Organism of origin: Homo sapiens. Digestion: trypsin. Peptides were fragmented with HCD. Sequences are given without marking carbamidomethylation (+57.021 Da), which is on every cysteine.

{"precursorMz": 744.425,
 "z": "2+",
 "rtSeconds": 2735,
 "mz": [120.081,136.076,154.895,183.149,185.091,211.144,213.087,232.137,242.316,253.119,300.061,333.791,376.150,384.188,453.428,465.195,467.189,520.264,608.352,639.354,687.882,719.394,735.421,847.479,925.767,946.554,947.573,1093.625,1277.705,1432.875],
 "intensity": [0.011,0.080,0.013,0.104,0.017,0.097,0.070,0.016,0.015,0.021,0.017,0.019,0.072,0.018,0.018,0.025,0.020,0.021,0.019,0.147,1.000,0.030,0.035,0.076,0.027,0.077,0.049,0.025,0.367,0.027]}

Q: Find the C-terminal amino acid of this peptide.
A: R, that is, arginine.

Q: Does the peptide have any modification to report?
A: No, there is none to report.

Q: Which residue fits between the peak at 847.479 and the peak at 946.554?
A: The gap amounts to 99.075; the matching residue is valine (V) at residue mass 99.068.

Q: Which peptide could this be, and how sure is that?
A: IPPSFVKMVQVSR, 99%

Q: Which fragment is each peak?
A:
* 120.081 = imm F
* 183.149 = a2+
* 185.091 = int(PS)
* 211.144 = b2+
* 639.354 = y11++
* 687.882 = y12++
* 719.394 = y6+
* 735.421 = p-H2O++
* 847.479 = y7+
* 946.554 = y8+
* 1093.625 = y9+
* 1277.705 = y11+

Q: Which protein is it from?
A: Galactoside-binding soluble lectin 13 (LGALS13, Q9UHV8), residues 116 to 128.

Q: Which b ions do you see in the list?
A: b2.